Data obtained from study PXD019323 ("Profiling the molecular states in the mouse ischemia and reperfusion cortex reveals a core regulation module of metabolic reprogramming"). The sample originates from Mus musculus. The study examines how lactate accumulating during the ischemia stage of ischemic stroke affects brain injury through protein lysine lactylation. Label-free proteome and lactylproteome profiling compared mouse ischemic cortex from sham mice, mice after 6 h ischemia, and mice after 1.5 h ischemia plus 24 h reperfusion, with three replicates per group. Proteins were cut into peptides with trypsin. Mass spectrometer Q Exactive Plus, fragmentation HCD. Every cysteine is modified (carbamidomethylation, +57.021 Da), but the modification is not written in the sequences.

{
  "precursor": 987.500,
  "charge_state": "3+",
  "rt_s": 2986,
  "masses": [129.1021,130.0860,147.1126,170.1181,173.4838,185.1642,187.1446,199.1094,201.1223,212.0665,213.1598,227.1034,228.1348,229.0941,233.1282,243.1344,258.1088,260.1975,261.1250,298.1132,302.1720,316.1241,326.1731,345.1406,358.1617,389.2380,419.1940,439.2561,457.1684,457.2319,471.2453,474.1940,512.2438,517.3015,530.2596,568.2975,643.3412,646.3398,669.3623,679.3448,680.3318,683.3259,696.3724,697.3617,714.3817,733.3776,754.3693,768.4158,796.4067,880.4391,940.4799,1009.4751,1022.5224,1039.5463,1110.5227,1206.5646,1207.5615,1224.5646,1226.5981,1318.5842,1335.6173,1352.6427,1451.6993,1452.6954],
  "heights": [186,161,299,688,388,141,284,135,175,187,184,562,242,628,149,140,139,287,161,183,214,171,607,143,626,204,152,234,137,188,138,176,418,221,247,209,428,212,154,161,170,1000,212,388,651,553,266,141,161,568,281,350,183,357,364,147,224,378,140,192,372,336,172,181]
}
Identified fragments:
ion	m/z
y(1)	147.1126
y(2)	260.1975
y(3)	389.2380
y(4)	517.3015
y(5)	646.3398
y(6)	733.3776
y(7)	880.4391
y(8)	1009.4751
y(9)	1110.5227
y(10)	1224.5646
y(11)	1352.6427
y(12)	1451.6993
b(2)	229.0941
b(3)	316.1241
b(4)	530.2596
b(5)	643.3412
b(6)	714.3817
b(8)	940.4799
b(9)	1039.5463
y(1)-18	129.1021
y(1)-17	130.0860
y(10)-18	1206.5646
y(10)-17	1207.5615
y(11)-17	1335.6173
b(2)-17	212.0665
b(3)-18	298.1132
b(4)-18	512.2438
b(6)-18	696.3724
b(6)-17	697.3617
b(9)-17	1022.5224
b(10)-17^2+	568.2975
b(14)-17^2+	796.4067
VL-28 internal	185.1642
PE-28 internal	199.1094
VL internal	213.1598
PE internal	227.1034
VQ internal	228.1348
LE internal	243.1344
EQ internal	258.1088
SK(+86.04) internal	302.1720
PEV internal	326.1731
NTE internal	345.1406
LED internal	358.1617
PEVL internal	439.2561
VLED internal	457.2319
EVLE internal	471.2453
PEVLED internal	683.3259
y(12) 13C	1452.6954
Sequence: NNSK(+86.04)LAPEVLEDLVQNTEFSEQELK, strong, 90%
Formula: C128H206N32O48; Monoisotopic mass: 2959.4662 Da; Matched intensity: 81%; Stretches of unproven order: P7-E8, L10-L13